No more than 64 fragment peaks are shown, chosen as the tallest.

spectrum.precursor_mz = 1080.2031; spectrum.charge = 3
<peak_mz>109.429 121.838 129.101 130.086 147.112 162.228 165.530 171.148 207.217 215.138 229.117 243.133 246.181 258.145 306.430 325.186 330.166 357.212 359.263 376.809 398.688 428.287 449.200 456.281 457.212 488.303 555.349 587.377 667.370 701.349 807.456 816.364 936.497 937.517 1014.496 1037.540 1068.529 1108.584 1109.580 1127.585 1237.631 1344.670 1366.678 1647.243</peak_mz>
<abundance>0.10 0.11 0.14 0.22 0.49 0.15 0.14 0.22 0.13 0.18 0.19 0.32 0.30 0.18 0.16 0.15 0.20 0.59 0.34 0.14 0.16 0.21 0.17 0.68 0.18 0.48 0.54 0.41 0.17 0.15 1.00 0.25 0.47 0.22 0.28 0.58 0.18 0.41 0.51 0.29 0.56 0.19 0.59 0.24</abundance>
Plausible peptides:
1) VVSGLVSQEDISELESSLEEATEGYVEIVK: confident, 99%
Theoretical neutral mass: 3237.6028 Da; Precursor error: -4.7 ppm; Intensity explained: 80%; Bonds covered: 15 of 29; Measured neutral mass: 3237.587 Da; Specificity: one end was not made by the enzyme; Order not fixed by the main ion series: V1-L5, S7-D10, S12-L18, G24-Y25
Labelled peaks: y(7) = 807.456, b(5) = 456.281, y(12) = 1366.678, int VSGL = 357.212, y(9) = 1037.540, y(11) = 1237.631, b(6) = 555.349, b(11)-18 = 1109.580, y(1) = 147.112, y(4) = 488.303, y(8) = 936.497, y(5) = 587.377, y(10) = 1108.584, y(3) = 359.263, int EL = 243.133, y(2) = 246.181, b(11) = 1127.585, b(10) = 1014.496, a(2) = 171.148, y(1)-17 = 130.086, a(5) = 428.287, int ISE = 330.166, int DI = 229.117, int SGL = 258.145, int EL-28 = 215.138, int EGYV = 449.200, b(4)-18 = 325.186, y(1)-18 = 129.101

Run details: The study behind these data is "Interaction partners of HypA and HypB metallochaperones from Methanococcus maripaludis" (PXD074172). Taxonomy: Methanococcus maripaludis. Conditions of this sample: material: Strep-Tactin affinity-purified protein complexes. The proteins underwent trypsin digestion. Note that the instrument was Orbitrap Fusion Lumos.